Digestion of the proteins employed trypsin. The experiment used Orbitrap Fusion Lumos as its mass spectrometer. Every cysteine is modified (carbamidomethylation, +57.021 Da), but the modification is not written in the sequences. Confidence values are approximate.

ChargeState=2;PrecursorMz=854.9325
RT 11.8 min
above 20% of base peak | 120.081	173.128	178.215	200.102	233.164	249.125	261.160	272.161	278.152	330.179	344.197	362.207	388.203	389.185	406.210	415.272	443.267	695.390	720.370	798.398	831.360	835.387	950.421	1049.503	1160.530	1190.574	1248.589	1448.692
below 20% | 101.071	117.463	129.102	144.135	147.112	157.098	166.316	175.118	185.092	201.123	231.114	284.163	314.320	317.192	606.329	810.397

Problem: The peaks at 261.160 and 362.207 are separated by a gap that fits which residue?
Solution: The gap comes to 101.047. The residue that fits is threonine (T), residue mass 101.048.

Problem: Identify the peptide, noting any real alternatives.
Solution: IFTVAQVDDNSIQMK
Match probability: 0.99

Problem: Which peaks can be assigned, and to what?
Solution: 101.071 is immonium Q | 120.081 is immonium F | 129.102 is y1-H2O | 147.112 is y1 | 173.128 is internal TV-CO | 200.102 is internal AQ | 201.123 is internal TV | 231.114 is internal FT-H2O | 233.164 is a2 | 249.125 is internal FT | 261.160 is b2 | 272.161 is internal TVA | 278.152 is y2 | 344.197 is b3-H2O | 362.207 is b3 | 388.203 is y3-H2O | 389.185 is y3-NH3 | 406.210 is y3 | 443.267 is b4-H2O | 606.329 is y5 | 720.370 is y6 | 798.398 is y14^2 | 835.387 is y7 | 950.421 is y8 | 1049.503 is y9 | 1160.530 is y10-NH3 | 1190.574 is b11 | 1248.589 is y11 | 1448.692 is y13

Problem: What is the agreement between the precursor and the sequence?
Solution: The theoretical value, m/z 854.9324, yields a relative error of +0.2 ppm.

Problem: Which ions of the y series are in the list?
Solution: y1, y2, y3, y5, y6, y7, y8, y9, y11, y13 and y14.

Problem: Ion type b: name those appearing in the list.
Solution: b2, b3 and b11.

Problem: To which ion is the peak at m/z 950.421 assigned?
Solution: The signal at m/z 950.421 corresponds to y8, namely the last 8 residues (DDNSIQMK), charge 1+.